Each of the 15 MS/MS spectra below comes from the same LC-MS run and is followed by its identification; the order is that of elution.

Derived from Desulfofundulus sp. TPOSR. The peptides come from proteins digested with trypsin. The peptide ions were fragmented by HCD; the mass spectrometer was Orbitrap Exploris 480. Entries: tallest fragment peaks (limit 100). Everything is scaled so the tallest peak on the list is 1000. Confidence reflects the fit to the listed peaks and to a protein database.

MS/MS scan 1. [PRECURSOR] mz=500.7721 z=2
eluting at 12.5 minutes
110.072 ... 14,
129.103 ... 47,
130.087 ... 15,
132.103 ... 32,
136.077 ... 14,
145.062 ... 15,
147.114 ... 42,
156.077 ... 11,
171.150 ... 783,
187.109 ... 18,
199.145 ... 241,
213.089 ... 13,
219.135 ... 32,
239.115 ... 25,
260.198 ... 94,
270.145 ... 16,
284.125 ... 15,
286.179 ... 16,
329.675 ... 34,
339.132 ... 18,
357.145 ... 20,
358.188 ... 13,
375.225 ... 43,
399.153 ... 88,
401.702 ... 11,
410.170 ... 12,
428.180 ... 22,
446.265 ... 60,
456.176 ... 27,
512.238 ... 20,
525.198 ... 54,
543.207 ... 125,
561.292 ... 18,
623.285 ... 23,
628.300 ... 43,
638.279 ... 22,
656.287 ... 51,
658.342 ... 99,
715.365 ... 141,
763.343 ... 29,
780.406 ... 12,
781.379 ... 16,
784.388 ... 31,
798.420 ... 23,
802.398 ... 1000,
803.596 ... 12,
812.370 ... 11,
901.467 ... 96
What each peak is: 147.114 = y1, 260.198 = y2, 375.225 = y3, 446.265 = y4, 561.292 = y5, 658.342 = y6, 329.675 = y6^2, 715.365 = y7, 358.188 = y7^2, 802.398 = y8, 401.702 = y8^2, 901.467 = y9, 199.145 = b2, 286.179 = b3, 129.103 = y1-H2O, 130.087 = y1-NH3, 784.388 = y8-H2O, 171.150 = a2, 145.062 = int(SG), 187.109 = int(VS), 213.089 = int(PD), 284.125 = int(PDA), 357.145 = int(SGPD), 399.153 = int(PDAD), 512.238 = int(PDADI)
Assignment: VVSGPDADIK 99%

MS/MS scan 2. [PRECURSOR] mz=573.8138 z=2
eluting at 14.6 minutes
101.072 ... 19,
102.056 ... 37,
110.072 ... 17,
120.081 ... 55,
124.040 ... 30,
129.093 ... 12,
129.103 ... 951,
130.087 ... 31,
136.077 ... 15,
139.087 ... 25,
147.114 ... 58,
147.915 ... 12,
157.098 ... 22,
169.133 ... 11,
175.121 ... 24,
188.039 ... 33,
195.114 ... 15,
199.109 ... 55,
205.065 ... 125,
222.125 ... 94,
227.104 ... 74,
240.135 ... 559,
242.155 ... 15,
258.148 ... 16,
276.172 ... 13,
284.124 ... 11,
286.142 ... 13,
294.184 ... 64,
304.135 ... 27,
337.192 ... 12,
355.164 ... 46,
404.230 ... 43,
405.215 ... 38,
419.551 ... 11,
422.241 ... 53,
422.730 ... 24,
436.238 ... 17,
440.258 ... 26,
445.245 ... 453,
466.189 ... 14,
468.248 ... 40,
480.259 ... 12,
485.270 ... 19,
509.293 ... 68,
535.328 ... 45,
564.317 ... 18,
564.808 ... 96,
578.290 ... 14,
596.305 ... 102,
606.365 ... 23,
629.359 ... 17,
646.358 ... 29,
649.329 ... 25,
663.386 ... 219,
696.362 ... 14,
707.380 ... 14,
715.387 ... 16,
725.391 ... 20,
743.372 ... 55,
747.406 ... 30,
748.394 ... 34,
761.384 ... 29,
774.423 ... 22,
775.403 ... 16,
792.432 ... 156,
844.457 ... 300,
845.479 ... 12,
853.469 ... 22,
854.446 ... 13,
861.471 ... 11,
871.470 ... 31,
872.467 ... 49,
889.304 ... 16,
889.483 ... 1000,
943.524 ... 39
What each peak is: 147.114 = y1, 294.184 = y2, 422.241 = y3, 535.328 = y4, 606.365 = y5, 663.386 = y6, 792.432 = y7, 889.483 = y8, 445.245 = y8^2, 509.293 = y9^2, 258.148 = b2, 725.391 = b7, 129.103 = y1-H2O, 130.087 = y1-NH3, 276.172 = y2-H2O, 404.230 = y3-H2O, 405.215 = y3-NH3, 646.358 = y6-NH3, 774.423 = y7-H2O, 775.403 = y7-NH3, 871.470 = y8-H2O, 436.238 = y8-H2O^2, 240.135 = b2-H2O, 337.192 = b3-H2O, 707.380 = b7-H2O, 102.056 = a1, 564.808 = parent-H2O^2, 199.109 = int(PE-CO), 227.104 = int(PE), 284.124 = int(PEG), 355.164 = int(PEGA), 468.248 = int(PEGAL), 596.305 = int(PEGALQ), 101.072 = imm. Q, 120.081 = imm. F
Assignment: EKPEGALQFK 99%

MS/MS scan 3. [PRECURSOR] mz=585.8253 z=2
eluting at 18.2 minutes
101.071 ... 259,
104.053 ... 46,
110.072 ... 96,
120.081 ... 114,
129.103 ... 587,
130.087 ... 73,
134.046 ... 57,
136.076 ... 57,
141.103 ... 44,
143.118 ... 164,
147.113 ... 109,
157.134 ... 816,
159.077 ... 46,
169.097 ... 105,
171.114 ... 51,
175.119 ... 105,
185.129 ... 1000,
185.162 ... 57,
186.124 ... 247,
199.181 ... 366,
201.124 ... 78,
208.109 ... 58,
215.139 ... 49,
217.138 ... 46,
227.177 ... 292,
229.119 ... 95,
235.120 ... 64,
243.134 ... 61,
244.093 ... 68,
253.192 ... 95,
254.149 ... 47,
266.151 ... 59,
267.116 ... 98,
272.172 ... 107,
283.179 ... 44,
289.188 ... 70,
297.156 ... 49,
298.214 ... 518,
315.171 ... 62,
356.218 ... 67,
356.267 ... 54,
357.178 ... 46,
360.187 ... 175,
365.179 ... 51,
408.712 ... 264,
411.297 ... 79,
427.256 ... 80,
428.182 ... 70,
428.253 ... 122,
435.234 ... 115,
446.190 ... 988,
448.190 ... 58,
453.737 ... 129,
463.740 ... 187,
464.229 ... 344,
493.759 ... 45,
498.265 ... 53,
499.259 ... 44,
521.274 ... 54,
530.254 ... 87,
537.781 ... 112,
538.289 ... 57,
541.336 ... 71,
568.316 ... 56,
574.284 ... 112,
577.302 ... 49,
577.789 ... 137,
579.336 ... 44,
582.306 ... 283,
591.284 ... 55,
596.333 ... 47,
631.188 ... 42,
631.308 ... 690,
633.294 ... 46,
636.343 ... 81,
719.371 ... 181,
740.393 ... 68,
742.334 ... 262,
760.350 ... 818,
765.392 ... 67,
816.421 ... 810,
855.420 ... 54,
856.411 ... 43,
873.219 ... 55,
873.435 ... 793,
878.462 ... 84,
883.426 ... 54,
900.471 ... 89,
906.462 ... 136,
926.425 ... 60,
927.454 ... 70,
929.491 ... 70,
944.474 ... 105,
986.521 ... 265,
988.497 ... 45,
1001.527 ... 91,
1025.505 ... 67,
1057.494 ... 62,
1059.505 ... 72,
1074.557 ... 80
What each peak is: 134.046 = y1, 446.190 = y5, 574.284 = y6, 631.308 = y7, 760.350 = y8, 873.435 = y9, 986.521 = y10, 493.759 = y10^2, 185.129 = b2, 298.214 = b3, 411.297 = b4, 428.182 = y5-H2O, 742.334 = y8-H2O, 855.420 = y9-H2O, 856.411 = y9-NH3, 157.134 = a2, 141.103 = int(PA-CO), 169.097 = int(PA), 186.124 = int(GK), 199.181 = int(II-CO), 215.139 = int(LE-CO), 227.177 = int(II), 243.134 = int(LE), 283.179 = int(GKP), 356.218 = int(ILE), 428.253 = int(LEGK)
Assignment: AIILEGKPAGSD 99%

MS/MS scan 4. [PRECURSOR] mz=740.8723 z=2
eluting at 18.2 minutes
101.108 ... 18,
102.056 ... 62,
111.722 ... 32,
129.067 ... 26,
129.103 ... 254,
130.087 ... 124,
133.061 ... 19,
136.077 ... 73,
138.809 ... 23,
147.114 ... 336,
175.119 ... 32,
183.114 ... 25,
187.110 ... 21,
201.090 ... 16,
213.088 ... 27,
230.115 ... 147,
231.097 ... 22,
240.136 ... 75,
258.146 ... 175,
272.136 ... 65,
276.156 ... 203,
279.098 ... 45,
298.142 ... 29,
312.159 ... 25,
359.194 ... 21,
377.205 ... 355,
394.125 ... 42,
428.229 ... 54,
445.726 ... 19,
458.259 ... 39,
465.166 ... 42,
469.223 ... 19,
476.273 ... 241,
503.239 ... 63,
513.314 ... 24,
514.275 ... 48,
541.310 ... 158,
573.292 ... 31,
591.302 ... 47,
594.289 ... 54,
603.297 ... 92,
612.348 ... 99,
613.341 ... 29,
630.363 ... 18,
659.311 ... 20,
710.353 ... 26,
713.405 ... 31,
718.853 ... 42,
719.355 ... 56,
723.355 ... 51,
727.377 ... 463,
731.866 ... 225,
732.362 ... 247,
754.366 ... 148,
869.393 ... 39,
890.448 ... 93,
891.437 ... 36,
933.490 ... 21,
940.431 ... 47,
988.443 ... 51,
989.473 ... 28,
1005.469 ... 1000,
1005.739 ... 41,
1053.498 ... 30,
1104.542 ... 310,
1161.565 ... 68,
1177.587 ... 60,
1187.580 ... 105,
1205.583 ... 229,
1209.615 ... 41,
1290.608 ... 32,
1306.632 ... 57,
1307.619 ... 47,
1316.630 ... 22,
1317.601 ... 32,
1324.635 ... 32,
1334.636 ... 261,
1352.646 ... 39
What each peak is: 147.114 = y1, 276.156 = y2, 377.205 = y3, 476.273 = y4, 591.302 = y5, 754.366 = y6, 869.393 = y7, 940.431 = y8, 1209.615 = y11, 1324.635 = y12, 272.136 = b2, 428.229 = b4, 541.310 = b5, 612.348 = b6, 727.377 = b7, 890.448 = b8, 445.726 = b8^2, 1005.469 = b9, 503.239 = b9^2, 1104.542 = b10, 1205.583 = b11, 603.297 = b11^2, 1334.636 = b12, 129.103 = y1-H2O, 130.087 = y1-NH3, 258.146 = y2-H2O, 359.194 = y3-H2O, 458.259 = y4-H2O, 573.292 = y5-H2O, 1306.632 = y12-H2O, 1307.619 = y12-NH3, 710.353 = b7-NH3, 988.443 = b9-NH3, 1187.580 = b11-H2O, 594.289 = b11-H2O^2, 1316.630 = b12-H2O, 1317.601 = b12-NH3, 659.311 = b12-NH3^2, 513.314 = a5, 1177.587 = a11, 731.866 = parent-H2O^2, 732.362 = parent-NH3^2, 213.088 = int(TE-H2O), 231.097 = int(TE), 279.098 = int(DY), 394.125 = int(DYD), 465.166 = int(ADYD), 101.108 = imm. K, 102.056 = imm. E, 136.077 = imm. Y
Assignment: RDGVIADYDVTEK 99%

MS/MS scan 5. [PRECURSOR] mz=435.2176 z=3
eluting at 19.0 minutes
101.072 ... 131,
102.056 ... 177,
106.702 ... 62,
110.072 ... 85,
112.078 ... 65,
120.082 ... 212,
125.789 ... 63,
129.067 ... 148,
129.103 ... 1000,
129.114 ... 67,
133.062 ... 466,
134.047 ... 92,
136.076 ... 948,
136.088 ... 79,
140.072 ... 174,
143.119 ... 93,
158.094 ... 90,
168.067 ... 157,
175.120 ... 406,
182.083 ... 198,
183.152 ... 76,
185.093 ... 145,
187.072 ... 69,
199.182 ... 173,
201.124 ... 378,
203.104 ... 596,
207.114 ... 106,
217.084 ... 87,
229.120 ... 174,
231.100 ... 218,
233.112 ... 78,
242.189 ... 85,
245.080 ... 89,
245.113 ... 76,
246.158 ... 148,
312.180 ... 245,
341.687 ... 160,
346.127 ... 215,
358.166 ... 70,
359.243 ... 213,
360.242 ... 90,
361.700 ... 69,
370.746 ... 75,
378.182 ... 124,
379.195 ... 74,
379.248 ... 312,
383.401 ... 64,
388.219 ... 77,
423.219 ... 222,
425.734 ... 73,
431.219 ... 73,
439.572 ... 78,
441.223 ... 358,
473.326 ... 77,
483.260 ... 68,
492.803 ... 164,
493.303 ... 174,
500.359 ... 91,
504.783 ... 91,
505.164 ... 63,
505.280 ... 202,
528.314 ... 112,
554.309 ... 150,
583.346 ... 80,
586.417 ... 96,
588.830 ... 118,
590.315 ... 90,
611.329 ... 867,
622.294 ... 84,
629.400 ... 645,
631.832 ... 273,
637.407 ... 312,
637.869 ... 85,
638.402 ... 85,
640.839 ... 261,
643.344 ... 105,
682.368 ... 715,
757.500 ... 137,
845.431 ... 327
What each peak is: 175.120 = y1, 312.180 = y2, 441.223 = y3, 554.309 = y4, 611.329 = y5, 682.368 = y6, 341.687 = y6^2, 845.431 = y7, 423.219 = y7^2, 231.100 = b2, 346.127 = b3, 158.094 = y1-NH3, 203.104 = a2, 358.166 = int(EDL), 102.056 = imm. E, 110.072 = imm. H, 129.114 = imm. R, 136.076 = imm. Y
Assignment: TEDLYAGIEHR 99%

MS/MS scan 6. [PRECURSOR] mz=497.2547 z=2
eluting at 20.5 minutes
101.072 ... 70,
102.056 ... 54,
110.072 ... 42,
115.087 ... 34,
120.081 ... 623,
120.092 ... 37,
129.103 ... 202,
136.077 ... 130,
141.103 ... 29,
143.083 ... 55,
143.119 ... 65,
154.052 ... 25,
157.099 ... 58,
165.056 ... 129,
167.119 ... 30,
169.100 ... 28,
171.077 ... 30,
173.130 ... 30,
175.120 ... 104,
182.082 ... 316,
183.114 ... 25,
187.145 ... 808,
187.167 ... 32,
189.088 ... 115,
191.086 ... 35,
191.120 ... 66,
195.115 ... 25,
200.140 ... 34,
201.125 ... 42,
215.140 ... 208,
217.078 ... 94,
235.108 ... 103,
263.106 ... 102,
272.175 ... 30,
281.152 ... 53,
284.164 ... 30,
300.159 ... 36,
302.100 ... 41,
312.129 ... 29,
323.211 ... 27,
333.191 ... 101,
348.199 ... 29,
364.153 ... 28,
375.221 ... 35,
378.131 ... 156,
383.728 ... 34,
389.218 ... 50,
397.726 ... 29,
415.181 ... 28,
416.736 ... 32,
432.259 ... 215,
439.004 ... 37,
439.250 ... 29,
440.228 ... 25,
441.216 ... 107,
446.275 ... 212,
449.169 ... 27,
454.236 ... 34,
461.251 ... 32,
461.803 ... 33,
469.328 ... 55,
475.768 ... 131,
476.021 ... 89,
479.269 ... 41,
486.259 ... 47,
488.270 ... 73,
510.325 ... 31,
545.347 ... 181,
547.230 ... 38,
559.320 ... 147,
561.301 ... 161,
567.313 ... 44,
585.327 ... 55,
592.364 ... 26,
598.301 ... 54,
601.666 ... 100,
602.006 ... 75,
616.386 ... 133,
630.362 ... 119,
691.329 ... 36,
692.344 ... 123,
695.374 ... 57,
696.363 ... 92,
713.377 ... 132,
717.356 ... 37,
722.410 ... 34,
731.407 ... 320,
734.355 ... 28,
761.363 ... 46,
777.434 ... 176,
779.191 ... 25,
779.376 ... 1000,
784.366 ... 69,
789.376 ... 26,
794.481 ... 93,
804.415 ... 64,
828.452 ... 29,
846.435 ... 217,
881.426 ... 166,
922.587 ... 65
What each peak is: 175.120 = y1, 333.191 = y3, 432.259 = y4, 545.347 = y5, 616.386 = y6, 731.407 = y7, 846.435 = y8, 263.106 = b2, 378.131 = b3, 449.169 = b4, 235.108 = a2, 300.159 = int(DAL), 302.100 = int(DDA), 120.081 = imm. F
Assignment: FDDALVASR 99%

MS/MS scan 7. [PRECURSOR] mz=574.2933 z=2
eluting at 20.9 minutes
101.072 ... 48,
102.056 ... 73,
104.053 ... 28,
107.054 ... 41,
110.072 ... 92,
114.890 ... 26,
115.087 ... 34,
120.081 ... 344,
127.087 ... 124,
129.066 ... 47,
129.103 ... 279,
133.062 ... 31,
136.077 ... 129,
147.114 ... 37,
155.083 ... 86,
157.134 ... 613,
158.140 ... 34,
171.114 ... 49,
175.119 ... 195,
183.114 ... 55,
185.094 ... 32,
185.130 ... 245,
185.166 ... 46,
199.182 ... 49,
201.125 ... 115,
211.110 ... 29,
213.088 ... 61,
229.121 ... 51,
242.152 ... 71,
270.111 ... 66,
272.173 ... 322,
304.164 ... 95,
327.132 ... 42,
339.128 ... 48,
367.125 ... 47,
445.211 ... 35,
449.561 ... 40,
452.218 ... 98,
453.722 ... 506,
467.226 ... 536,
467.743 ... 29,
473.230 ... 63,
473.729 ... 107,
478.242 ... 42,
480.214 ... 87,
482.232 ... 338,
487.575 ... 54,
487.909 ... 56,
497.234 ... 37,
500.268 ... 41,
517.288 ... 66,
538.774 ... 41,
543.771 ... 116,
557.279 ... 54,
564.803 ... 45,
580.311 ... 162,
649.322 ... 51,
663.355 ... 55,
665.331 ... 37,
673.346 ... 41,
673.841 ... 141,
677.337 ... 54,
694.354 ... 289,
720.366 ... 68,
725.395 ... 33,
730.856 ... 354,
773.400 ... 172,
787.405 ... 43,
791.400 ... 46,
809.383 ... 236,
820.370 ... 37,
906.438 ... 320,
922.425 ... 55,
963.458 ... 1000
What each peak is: 175.119 = y1, 304.164 = y2, 467.226 = y3, 580.311 = y4, 694.354 = y5, 809.383 = y6, 906.438 = y7, 453.722 = y7^2, 963.458 = y8, 482.232 = y8^2, 538.774 = y9^2, 185.130 = b2, 242.152 = b3, 445.211 = y7-NH3^2, 473.230 = y8-H2O^2, 663.355 = b7-H2O, 157.134 = a2, 127.087 = int(GP-CO), 155.083 = int(GP), 171.114 = int(LG), 185.094 = int(PD-CO), 213.088 = int(PD), 270.111 = int(GPD), 327.132 = int(PDN), 102.056 = imm. E, 136.077 = imm. Y
Assignment: ALGPDNIYER 99%

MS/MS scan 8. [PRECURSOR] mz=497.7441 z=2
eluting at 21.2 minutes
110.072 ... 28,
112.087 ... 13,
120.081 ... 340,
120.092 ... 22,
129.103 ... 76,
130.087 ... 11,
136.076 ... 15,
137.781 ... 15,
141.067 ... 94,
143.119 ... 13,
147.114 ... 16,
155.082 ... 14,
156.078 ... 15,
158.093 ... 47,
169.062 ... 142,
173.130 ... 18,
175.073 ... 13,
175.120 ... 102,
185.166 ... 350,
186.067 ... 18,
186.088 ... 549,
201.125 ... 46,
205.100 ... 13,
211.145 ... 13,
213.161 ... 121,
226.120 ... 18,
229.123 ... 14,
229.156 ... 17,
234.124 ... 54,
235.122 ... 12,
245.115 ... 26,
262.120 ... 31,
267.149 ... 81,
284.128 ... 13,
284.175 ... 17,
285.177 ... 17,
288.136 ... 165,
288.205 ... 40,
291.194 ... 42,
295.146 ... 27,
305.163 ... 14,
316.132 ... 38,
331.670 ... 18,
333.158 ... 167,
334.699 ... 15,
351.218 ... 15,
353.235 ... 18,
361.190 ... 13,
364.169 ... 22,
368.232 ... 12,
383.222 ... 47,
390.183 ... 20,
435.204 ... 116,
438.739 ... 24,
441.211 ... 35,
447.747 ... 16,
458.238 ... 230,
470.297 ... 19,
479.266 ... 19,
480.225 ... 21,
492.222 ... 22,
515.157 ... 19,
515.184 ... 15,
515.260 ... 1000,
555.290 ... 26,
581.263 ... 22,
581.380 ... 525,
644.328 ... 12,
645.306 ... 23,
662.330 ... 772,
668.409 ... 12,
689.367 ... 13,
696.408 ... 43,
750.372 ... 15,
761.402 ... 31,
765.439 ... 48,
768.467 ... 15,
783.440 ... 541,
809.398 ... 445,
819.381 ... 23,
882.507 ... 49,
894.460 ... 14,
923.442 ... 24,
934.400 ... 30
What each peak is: 175.120 = y1, 458.238 = y4, 515.260 = y5, 662.330 = y6, 331.670 = y6^2, 809.398 = y7, 923.442 = y8, 186.088 = b2, 333.158 = b3, 480.225 = b4, 441.211 = y4-NH3, 645.306 = y6-NH3, 169.062 = b2-NH3, 316.132 = b3-NH3, 158.093 = a2, 305.163 = a3, 155.082 = int(GP), 205.100 = int(FG), 234.124 = int(NF-CO), 262.120 = int(NF), 267.149 = int(FF-CO), 284.128 = int(PGE), 295.146 = int(FF), 112.087 = imm. R-NH3, 120.081 = imm. F
Assignment: ANFFGPGER 99%

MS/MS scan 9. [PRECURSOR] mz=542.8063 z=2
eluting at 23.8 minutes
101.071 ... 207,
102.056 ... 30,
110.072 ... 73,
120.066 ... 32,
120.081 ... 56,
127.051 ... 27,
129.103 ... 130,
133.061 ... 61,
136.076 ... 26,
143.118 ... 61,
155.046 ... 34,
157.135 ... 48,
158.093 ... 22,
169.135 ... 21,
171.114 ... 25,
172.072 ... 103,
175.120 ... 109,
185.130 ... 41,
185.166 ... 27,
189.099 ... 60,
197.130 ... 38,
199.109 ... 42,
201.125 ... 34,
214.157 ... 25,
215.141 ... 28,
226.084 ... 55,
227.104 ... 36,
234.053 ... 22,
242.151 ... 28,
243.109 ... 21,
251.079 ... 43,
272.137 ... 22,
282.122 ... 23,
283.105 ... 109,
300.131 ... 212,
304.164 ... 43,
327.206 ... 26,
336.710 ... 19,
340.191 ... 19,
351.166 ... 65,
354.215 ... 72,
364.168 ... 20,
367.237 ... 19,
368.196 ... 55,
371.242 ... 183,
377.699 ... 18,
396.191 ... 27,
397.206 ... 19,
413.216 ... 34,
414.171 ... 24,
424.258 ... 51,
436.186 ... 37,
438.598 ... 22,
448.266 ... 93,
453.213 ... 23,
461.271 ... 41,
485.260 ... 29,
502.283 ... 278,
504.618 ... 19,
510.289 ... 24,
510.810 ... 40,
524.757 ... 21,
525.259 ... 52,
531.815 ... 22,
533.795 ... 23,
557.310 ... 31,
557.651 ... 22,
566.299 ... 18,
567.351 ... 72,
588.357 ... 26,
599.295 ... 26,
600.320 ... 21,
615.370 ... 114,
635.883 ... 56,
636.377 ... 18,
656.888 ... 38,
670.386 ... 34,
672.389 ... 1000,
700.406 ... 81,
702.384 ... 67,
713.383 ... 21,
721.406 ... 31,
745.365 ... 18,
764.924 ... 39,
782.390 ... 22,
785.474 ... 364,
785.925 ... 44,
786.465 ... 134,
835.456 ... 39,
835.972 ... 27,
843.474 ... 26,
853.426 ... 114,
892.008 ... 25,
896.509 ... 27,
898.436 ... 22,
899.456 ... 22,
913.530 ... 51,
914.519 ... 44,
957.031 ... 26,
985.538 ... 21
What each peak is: 175.120 = y1, 371.242 = y3, 502.283 = y4, 615.370 = y5, 672.389 = y6, 785.474 = y7, 913.530 = y8, 172.072 = b2, 300.131 = b3, 413.216 = b4, 158.093 = y1-NH3, 354.215 = y3-NH3, 485.260 = y4-NH3, 896.509 = y8-NH3, 155.046 = b2-NH3, 282.122 = b3-H2O, 283.105 = b3-NH3, 396.191 = b4-NH3, 453.213 = b5-NH3, 566.299 = b6-NH3, 272.137 = a3, 533.795 = parent-H2O^2, 143.118 = int(LG-CO), 169.135 = int(PV-CO), 171.114 = int(LG), 197.130 = int(PV), 214.157 = int(QL-CO), 242.151 = int(QL), 243.109 = int(NQ), 101.071 = imm. Q
Assignment: GNQLGIMPVR 90%

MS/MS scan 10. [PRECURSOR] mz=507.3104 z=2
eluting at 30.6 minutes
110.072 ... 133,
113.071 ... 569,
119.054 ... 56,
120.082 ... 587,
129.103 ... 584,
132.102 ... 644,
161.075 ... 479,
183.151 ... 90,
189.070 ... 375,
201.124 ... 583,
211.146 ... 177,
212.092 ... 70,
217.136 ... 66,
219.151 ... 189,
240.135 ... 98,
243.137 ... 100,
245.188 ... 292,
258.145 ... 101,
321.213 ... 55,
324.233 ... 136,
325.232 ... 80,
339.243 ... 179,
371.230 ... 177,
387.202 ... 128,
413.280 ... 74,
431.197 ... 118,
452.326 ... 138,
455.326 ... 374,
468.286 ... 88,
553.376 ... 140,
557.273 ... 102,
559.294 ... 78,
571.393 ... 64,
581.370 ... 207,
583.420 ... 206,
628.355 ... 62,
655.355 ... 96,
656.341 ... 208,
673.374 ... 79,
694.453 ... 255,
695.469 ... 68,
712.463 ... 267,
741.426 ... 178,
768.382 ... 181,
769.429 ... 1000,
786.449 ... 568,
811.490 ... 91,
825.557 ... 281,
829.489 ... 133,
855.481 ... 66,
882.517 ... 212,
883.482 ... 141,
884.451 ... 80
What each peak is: 132.102 = y1, 245.188 = y2, 455.326 = y4, 583.420 = y5, 712.463 = y6, 825.557 = y7, 413.280 = y7^2, 189.070 = b2, 431.197 = b4, 559.294 = b5, 656.341 = b6, 769.429 = b7, 882.517 = b8, 694.453 = y6-H2O, 161.075 = a2, 628.355 = a6, 183.151 = int(PI-CO), 211.146 = int(PI), 240.135 = int(EK-H2O), 243.137 = int(IE), 258.145 = int(EK), 339.243 = int(KPI), 371.230 = int(IEK), 452.326 = int(KPII), 468.286 = int(IEKP)
Assignment: GMIEKPIIL 99%

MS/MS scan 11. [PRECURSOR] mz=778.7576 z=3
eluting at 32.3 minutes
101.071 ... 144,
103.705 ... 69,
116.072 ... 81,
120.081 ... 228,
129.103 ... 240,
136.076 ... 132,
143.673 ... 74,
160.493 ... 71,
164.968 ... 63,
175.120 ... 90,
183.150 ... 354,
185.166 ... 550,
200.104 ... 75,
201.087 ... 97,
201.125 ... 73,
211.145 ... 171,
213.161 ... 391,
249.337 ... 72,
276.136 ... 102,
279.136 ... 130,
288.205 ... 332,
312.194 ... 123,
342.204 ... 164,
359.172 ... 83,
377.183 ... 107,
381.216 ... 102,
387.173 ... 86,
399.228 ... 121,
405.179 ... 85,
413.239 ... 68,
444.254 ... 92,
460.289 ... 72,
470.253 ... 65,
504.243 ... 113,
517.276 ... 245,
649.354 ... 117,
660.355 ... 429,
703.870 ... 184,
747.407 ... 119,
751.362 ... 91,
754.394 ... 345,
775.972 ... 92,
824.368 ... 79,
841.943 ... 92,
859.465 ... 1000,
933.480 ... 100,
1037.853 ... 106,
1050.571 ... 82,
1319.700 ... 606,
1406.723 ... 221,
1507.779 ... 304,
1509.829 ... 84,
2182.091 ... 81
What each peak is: 175.120 = y1, 460.289 = y4, 1319.700 = y12, 660.355 = y12^2, 1406.723 = y13, 703.870 = y13^2, 1507.779 = y14, 754.394 = y14^2, 859.465 = y16^2, 213.161 = b2, 342.204 = b3, 413.239 = b4, 185.166 = a2, 183.150 = int(PI-CO), 201.087 = int(EA), 211.145 = int(PI), 276.136 = int(AGF), 312.194 = int(PIT), 399.228 = int(PITS), 405.179 = int(EAGF), 120.081 = imm. F, 136.076 = imm. Y
Assignment: VIEAGFPITSPGDYEAVKTIAR 90%

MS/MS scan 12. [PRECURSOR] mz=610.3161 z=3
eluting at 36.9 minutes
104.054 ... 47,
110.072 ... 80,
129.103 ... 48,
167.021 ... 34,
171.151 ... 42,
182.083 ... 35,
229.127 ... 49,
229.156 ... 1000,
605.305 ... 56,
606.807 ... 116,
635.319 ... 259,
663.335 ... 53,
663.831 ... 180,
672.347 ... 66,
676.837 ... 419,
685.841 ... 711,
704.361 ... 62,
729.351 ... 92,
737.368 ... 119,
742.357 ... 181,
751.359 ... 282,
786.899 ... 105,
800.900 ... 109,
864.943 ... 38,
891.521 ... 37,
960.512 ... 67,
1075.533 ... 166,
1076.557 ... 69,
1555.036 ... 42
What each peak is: 229.156 = y2, 605.305 = b5, 960.512 = b8, 1075.533 = b9, 606.807 = b10^2, 635.319 = b11^2, 685.841 = b12^2, 751.359 = b13^2, 800.900 = b14^2, 676.837 = b12-H2O^2, 742.357 = b13-H2O^2, 104.054 = imm. M, 110.072 = imm. H
Assignment: RYGLDLELDHGTMVPL 99%

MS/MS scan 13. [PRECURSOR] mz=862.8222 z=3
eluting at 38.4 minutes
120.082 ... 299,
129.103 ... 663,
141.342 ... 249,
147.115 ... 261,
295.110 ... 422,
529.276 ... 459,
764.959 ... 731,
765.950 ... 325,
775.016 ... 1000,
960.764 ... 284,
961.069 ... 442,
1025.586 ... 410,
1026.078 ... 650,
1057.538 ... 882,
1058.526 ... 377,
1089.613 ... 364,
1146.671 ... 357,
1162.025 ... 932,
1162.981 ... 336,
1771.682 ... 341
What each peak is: 147.115 = y1, 1057.538 = y9, 529.276 = y9^2, 961.069 = y17^2, 1025.586 = y18^2, 1089.613 = y19^2, 295.110 = b2, 764.959 = b13^2, 129.103 = y1-H2O
Assignment: MYLKEIGRIPLLTPEEEIELAK at M+1 90%

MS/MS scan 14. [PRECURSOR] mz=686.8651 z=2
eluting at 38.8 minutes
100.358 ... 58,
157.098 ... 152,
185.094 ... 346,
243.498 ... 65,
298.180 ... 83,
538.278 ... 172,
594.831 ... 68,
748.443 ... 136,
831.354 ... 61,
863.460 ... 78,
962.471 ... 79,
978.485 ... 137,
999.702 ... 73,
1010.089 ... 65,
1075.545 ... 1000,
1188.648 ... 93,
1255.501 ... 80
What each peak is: 748.443 = y6, 863.460 = y7, 978.485 = y8, 1075.545 = y9, 538.278 = y9^2, 1188.648 = y10, 594.831 = y10^2, 185.094 = b2, 298.180 = b3, 157.098 = a2
Assignment: SPLPDDLEFARL 90%

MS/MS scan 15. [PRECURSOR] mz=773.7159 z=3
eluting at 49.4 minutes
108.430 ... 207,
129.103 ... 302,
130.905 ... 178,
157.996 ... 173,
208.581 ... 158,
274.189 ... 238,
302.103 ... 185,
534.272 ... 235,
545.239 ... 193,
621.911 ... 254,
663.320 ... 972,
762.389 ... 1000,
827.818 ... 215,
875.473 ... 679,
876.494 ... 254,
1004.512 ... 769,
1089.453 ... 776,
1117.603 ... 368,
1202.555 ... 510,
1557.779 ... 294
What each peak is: 274.189 = y2, 534.272 = y4, 663.320 = y5, 762.389 = y6, 875.473 = y7, 1004.512 = y8, 1117.603 = y9, 1089.453 = b10, 545.239 = b10^2, 1202.555 = b11, 1557.779 = b14, 302.103 = int(DDA)
Assignment: NKADMVDDAELLELVEMEVR 90%